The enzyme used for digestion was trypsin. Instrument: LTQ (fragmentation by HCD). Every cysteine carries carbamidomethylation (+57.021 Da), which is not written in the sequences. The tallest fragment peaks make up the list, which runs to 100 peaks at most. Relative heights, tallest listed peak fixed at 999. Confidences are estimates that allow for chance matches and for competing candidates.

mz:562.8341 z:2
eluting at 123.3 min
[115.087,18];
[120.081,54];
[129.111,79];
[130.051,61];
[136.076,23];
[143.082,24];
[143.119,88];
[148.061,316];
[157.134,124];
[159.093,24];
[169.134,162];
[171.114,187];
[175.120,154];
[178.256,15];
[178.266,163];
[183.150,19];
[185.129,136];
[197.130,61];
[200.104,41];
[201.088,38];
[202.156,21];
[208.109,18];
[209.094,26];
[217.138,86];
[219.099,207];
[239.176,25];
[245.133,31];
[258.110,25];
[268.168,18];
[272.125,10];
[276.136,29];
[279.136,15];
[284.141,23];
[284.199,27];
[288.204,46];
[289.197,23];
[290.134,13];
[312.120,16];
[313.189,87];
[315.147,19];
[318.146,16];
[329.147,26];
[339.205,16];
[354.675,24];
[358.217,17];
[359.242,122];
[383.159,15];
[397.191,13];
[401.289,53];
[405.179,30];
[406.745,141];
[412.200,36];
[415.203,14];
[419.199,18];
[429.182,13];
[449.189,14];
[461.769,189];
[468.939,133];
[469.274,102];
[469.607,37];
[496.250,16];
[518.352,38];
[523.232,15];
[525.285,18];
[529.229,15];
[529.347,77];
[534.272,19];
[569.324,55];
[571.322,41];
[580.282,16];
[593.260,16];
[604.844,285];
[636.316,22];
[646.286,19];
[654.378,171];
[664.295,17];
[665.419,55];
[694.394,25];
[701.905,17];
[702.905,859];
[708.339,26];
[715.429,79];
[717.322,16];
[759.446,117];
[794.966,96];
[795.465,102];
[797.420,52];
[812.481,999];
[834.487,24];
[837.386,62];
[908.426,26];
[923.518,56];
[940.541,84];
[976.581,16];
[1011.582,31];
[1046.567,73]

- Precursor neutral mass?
  1123.654 Da, the result of (m/z minus 1.00728) times 2.

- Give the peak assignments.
  y1 (175.120); y2 (288.204); y3 (401.289); y4 (529.347); y5 (715.429); y5++ (358.217); y6 (812.481); y6++ (406.745); y7 (940.541); y8 (1011.582); b2 (185.129); b3 (313.189); y7-NH3 (923.518); a2 (157.134); int QPW (412.200); int PWQI (525.285); imm. W (159.093)

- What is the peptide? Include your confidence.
  LAQPWQIIR (99%)
Another precursor seems to contribute: LMSTFQEAAE, 2+, precursor 563.76. Ions: y1 (148.061); y2 (219.099); b2 (245.133); y3 (290.134); b5 (580.282); b6 (708.339); b7 (837.386); b8 (908.426)